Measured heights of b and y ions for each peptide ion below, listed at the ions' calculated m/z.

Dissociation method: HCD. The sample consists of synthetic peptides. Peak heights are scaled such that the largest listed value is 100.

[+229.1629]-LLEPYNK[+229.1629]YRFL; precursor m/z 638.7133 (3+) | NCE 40
132.102	2	y1
279.170	6	y2
343.254	51	b1
435.271	4	y3
456.338	43	b2
478.300	2	y5²⁺
585.381	100	b3
598.335	8	y4
616.853	2	y7²⁺
658.903	16	b7²⁺
665.379	52	y8²⁺
682.434	3	b4
729.901	10	y9²⁺
740.434	10	b8²⁺
786.443	15	y10²⁺
818.485	1	b9²⁺
845.497	5	b5
959.540	3	b6
1069.636	4	y6
1232.699	3	y7
1329.752	14	y8
1458.794	2	y9

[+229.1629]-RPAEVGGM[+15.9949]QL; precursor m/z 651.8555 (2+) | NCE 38
132.102	19	y1
260.160	39	y2
386.271	81	b1
391.740	18	b5²⁺
407.196	9	y3
420.250	23	b6²⁺
448.761	100	b7²⁺
522.279	68	b8²⁺
586.308	54	b9²⁺
683.404	44	b4
782.472	16	b5
839.494	23	b6
896.515	51	b7
917.440	5	y9
1043.551	18	b8

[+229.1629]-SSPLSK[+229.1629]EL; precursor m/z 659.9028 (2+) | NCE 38
317.202	68	b1
404.234	100	b2
458.289	16	y6²⁺
529.834	34	b6²⁺
594.355	66	b7²⁺
614.371	28	b4
618.402	24	y3
701.403	22	b5
705.434	50	y4
818.518	9	y5
915.571	87	y6
1002.603	41	y7

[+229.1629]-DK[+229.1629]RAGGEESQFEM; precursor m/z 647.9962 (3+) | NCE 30
150.058	45	y1
279.101	7	y2
345.197	14	b1
426.169	3	y3
429.782	2	b3²⁺
465.300	1	b4²⁺
493.811	1	b5²⁺
522.322	1	b6²⁺
651.364	16	b8²⁺
694.880	23	b9²⁺
758.910	100	b10²⁺
799.396	2	y12²⁺
832.444	27	b11²⁺
896.965	19	b12²⁺

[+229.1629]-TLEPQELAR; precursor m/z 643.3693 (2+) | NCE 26
175.119	40	y1
246.156	3	y2
331.218	25	b1
359.240	31	y3
444.302	16	b2
488.283	3	y4
573.345	100	b3
713.394	79	y6
798.456	8	b5
842.437	10	y7
927.498	30	b6
955.521	20	y8
1111.620	20	b8

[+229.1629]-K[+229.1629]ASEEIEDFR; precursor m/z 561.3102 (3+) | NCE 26
175.119	2	y1
322.187	57	y2
437.774	2	b4²⁺
502.295	3	b5²⁺
558.837	3	b6²⁺
623.358	4	b7²⁺
680.872	100	b8²⁺
754.406	1	b9²⁺

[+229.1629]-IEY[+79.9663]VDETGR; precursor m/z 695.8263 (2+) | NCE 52
175.119	100	y1
232.140	41	y2
333.188	56	y3
343.254	57	b1
462.231	40	y4
472.297	94	b2
577.258	4	y5
676.326	2	y6
715.327	19	b3
814.395	2	b4
929.422	6	b5

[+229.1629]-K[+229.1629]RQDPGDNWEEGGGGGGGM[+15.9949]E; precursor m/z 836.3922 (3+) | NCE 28
148.060	4	y1
295.096	12	y2
352.117	7	y3
409.139	4	y4
466.160	6	y5
493.811	100	b4²⁺
523.182	6	y6
570.848	3	b6²⁺
580.203	7	y7
628.362	41	b7²⁺
637.225	4	y8
685.383	4	b8²⁺
694.246	10	y9
778.423	10	b9²⁺
823.289	6	y10
842.944	28	b10²⁺
907.465	30	b11²⁺
935.976	11	b12²⁺
964.487	15	b13²⁺
986.615	12	b4
992.997	15	b14²⁺
1021.508	14	b15²⁺
1050.019	9	b16²⁺
1078.530	14	b17²⁺
1107.040	32	b18²⁺
1180.558	4	b19²⁺
1252.453	2	y13
1255.716	2	b7
1521.555	8	y16

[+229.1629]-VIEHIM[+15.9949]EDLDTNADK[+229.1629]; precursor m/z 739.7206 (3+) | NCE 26
354.716	30	b4²⁺
376.276	80	y1
411.258	20	b5²⁺
484.775	40	b6²⁺
491.303	40	y2
549.297	30	b7²⁺
562.340	40	y3
571.365	10	b3
606.810	100	b8²⁺
663.352	50	b9²⁺
676.383	50	y4
708.424	50	b4
720.866	100	b10²⁺
755.369	20	y11²⁺
771.390	30	b11²⁺
777.430	50	y5
821.508	20	b5
828.411	30	b12²⁺
863.930	30	b13²⁺
892.457	50	y6
921.443	20	b14²⁺
1005.541	20	y7
1120.568	10	y8
1249.611	20	y9

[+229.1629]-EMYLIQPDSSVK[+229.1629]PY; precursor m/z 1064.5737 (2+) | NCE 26
279.134	2	y2
359.213	9	b1
490.253	11	b2
625.335	2	y9²⁺
636.392	12	y3
653.317	18	b3
735.460	3	y4
738.419	2	y11²⁺
766.401	29	b4
822.492	2	y5
879.485	35	b5
909.524	18	y6
925.510	100	b12²⁺
974.037	3	b13²⁺
1007.543	45	b6
1024.551	2	y7
1121.604	38	y8
1219.623	7	b8
1249.663	12	y9
1362.747	4	y10
1475.831	2	y11
1492.755	1	b11

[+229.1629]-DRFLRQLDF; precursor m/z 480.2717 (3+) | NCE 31
166.086	100	y1
251.153	71	b2²⁺
281.113	43	y2
345.197	57	b1
459.280	71	b5²⁺
501.298	43	b2
547.809	43	y8²⁺
579.851	14	b7²⁺
637.364	14	b8²⁺
791.441	29	y6
938.509	43	y7

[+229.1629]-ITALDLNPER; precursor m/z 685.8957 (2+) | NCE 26
175.119	28	y1
343.254	32	b1
401.214	8	y3
444.302	8	b2
515.257	4	y4
515.339	6	b3
628.341	100	y5
743.450	93	b5
856.452	4	y7
856.534	5	b6
927.489	4	y8
970.577	24	b7
1028.537	40	y9
1196.672	18	b9

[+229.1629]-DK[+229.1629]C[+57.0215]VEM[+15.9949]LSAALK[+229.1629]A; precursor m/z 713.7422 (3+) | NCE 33
345.197	24	b1
351.731	7	b2²⁺
431.746	20	b3²⁺
447.313	45	y2
481.281	25	b4²⁺
545.802	100	b5²⁺
560.397	35	y3
619.320	45	b6²⁺
631.434	41	y4
675.862	21	b7²⁺
702.471	44	y5
719.378	18	b8²⁺
754.896	11	b9²⁺
789.503	45	y6
790.415	7	b10²⁺
846.957	3	b11²⁺
862.486	3	b3
898.015	2	y12²⁺
902.587	14	y7
961.554	18	b4
1049.623	2	y8
1090.597	6	b5
1178.665	2	y9
1350.716	1	b7